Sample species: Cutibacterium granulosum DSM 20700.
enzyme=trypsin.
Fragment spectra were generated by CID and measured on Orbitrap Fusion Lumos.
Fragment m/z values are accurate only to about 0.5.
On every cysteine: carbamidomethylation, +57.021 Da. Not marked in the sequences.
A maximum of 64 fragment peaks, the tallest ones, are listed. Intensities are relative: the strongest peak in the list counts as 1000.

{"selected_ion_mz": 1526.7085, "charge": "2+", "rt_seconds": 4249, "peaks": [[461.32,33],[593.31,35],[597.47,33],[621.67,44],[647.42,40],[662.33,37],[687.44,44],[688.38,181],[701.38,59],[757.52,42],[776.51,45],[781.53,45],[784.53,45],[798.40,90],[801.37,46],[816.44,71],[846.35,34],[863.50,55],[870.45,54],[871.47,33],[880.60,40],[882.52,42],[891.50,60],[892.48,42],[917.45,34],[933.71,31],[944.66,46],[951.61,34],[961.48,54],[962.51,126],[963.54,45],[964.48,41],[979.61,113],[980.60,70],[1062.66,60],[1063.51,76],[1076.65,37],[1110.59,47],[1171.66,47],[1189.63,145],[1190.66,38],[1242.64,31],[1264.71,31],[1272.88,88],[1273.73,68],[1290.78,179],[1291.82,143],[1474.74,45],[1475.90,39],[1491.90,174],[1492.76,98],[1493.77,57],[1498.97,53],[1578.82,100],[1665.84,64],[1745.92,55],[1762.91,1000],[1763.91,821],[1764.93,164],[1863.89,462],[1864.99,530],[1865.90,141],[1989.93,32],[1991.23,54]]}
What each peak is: 461.32 y5, 647.42 y6 +W, 776.51 y7 +E, 891.50 y8 +D, 1063.51 y10 +TA, 1491.90 y14, 1578.82 y15 +S, 1665.84 y16 +S, 1762.91 y17 +P, 1863.89 y18 +T, 816.44 b7, 979.61 b8 +Y, 1076.65 b9 +P, 1189.63 b10 +I, 1290.78 b11 +T, 1989.93 b18, 1745.92 y17-NH3, 798.40 b7-H2O, 961.48 b8-H2O, 1171.66 b10-H2O, 1272.88 b11-H2O, 951.61 a8, 962.51 y9 or b8-NH3, 892.48 y8 isotope, 980.60 b8 isotope, 1190.66 b10 isotope, 1291.82 b11 isotope, 1492.76 y14 isotope, 1763.91 y17 isotope, 1864.99 y18 isotope
Sequence: VNELCSIYPITPSSPMAETADEWSAAGR
P(correct): 0.99
Other contenders: n/a
PTMs: only the fixed ones
Precursor mass error: +2.3 ppm
Matched intensity: 72%
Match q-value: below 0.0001
Residues the ladder does not order: V1-I7, P15-E18, T19-A20, S24-R28